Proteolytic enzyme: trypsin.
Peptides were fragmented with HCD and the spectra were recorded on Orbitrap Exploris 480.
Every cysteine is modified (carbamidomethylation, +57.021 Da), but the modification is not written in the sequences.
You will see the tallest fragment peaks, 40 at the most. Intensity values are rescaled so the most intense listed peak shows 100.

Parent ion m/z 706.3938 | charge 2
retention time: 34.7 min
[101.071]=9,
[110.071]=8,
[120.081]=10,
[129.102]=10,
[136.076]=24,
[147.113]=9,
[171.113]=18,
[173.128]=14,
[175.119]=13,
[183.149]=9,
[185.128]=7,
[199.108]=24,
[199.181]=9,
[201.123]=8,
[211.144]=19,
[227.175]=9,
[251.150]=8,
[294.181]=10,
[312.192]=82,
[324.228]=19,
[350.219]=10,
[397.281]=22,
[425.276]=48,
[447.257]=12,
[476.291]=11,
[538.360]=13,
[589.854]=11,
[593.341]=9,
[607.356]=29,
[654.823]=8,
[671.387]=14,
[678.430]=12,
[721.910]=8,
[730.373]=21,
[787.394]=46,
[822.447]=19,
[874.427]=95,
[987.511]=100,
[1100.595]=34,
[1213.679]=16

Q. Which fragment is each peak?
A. y1 at 147.113 | y4 at 447.257 | y7 at 730.373 | y8 at 787.394 | y9 at 874.427 | y10 at 987.511 | y11 at 1100.595 | y12 at 1213.679 | b2 at 199.108 | b3 at 312.192 | b4 at 425.276 | b5 at 538.360 | y1-H2O at 129.102 | b3-H2O at 294.181 | a2 at 171.113 | a4 at 397.281 | int(IS-CO) at 173.128 | int(PL-CO) at 183.149 | int(LI-CO) at 199.181 | int(IS) at 201.123 | int(PL) at 211.144 | int(LI) at 227.175 | int(PLI) at 324.228 | Q immonium at 101.071

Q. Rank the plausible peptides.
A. {"TPLIISGPADQATK": "99%"}

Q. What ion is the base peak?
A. Identity of m/z 987.511: y10 - the last 10 residues (ISGPADQATK), charge 1+.

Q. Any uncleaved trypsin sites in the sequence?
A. Missed sites: 0.

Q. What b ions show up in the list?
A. b2, b3, b4 and b5.